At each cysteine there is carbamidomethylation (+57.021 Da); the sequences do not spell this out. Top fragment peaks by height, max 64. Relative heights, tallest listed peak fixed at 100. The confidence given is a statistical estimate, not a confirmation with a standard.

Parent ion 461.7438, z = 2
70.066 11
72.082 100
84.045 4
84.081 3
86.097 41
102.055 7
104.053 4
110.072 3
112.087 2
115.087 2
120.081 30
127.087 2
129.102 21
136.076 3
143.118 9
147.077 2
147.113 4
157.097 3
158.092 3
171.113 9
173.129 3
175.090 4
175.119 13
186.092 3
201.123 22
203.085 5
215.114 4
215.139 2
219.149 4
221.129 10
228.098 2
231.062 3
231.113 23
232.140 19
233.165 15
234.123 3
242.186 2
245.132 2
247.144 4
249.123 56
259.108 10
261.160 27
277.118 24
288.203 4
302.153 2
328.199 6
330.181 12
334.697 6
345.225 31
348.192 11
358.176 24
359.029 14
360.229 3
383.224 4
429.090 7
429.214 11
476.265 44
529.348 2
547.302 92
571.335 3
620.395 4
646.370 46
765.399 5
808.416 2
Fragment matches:
ion	m/z
y1 +R	175.12
y2 +G	232.14
y3 +L	345.23
y4 +M	476.27
y5 +A	547.30
y6 +V	646.37
b2 +EF	277.12
y1-NH3	158.09
y2-NH3	215.11
y3-NH3	328.20
b2-H2O	259.11
b3-H2O	358.18
b4-H2O	429.21
a1	102.06
a2	249.12
a3	348.19
internal-VA-CO	143.12
internal-VA	171.11
internal-AM-CO	175.09
internal-AM	203.09
internal-FV-CO	219.15
internal-ML	245.13
internal-FV	247.14
internal-VAM	302.15
immonium V	72.08
immonium E-H2O	84.05
immonium L/I	86.10
immonium M	104.05
immonium R-NH3	112.09
immonium F	120.08
Top candidate: EFVAMLGR
Conf.: confident
Calculated mass: 921.4742 Da
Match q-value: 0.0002
Protein: Ubiquinone biosynthesis O-methyltransferase (ubiG, A0ABX6END4)
Position in protein: 155-162
Neutral mass: 921.473 Da
Residues whose order the peaks leave open: E1-F2

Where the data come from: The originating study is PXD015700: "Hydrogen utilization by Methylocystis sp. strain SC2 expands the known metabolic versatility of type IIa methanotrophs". The sample was taken from Methylocystis hydrogenophila. Conditions of this sample: strain: SC2; material: cells. The digest was prepared with trypsin. Source instrument: Q Exactive.